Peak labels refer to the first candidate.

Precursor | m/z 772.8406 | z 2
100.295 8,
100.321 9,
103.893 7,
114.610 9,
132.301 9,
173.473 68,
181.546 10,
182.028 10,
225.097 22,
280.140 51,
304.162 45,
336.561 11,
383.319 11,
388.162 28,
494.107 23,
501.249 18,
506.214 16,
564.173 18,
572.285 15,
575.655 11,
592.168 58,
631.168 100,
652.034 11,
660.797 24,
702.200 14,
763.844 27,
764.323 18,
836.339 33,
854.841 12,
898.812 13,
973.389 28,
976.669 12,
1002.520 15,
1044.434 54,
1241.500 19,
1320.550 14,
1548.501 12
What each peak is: 1044.434: y_9, 304.162: y_2, 836.339: y_7, 973.389: y_8, 388.162: b_3, 763.844: prec-H2O++, 660.797: y_11++, 225.097: b_2, 1241.500: b_11, 501.249: b_4, 764.323: prec-NH3++, 506.214: y_4, 572.285: b_5
Top hit: SHYLAHTNDSDER
Certainty: firm, 98%
Alternative assignments: none
Modifications: none
Bond coverage: 7 of 12
Organism: Schizosaccharomyces japonicus
Neutral mass: 1543.667 Da

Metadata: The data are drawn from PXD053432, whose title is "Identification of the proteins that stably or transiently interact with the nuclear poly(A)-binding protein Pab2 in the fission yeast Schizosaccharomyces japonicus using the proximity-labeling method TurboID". The sample is from Schizosaccharomyces japonicus. Sample details: material: vegetative cells; genotype: Pab2-TurboID fusion; treatment: bait: Pab2-TurboID proximity labeling; extract: streptavidin enrichment of biotinylated proteins. Proteolysis: trypsin. How were the spectra acquired? On Orbitrap Fusion, using HCD.